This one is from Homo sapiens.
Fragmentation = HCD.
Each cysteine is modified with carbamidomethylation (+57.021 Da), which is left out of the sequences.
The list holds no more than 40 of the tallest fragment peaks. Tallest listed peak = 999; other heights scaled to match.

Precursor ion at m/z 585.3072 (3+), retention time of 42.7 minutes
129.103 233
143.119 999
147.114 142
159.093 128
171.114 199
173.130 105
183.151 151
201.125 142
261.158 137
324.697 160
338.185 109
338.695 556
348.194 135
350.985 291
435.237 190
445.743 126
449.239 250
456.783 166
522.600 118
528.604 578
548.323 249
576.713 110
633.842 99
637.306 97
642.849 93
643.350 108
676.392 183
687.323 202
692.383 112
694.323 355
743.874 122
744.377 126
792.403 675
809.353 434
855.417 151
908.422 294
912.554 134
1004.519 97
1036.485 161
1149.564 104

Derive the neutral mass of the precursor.
The neutral mass is 1752.900 Da, from (m/z − 1.00728) × 3.

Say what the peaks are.
147.114,y1+
261.158,y2+
348.194,y3+
449.239,y4+
637.306,y6+
694.323,y7+
809.353,y8+
908.422,y9+
1036.485,y10+
1149.564,y11+
743.874,y14++
792.403,y15++
528.604,y15+++
171.114,b2+
129.103,y1-H2O+
143.119,a2+
173.130,internal-LS-CO
201.125,internal-LS
338.185,internal-LSH
435.237,internal-PLSH
548.323,internal-PLSHL
744.377,y14++ iso1

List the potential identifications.
GIPLSHLQVDGGMTSNK
Reliability: 99%
Could also be: -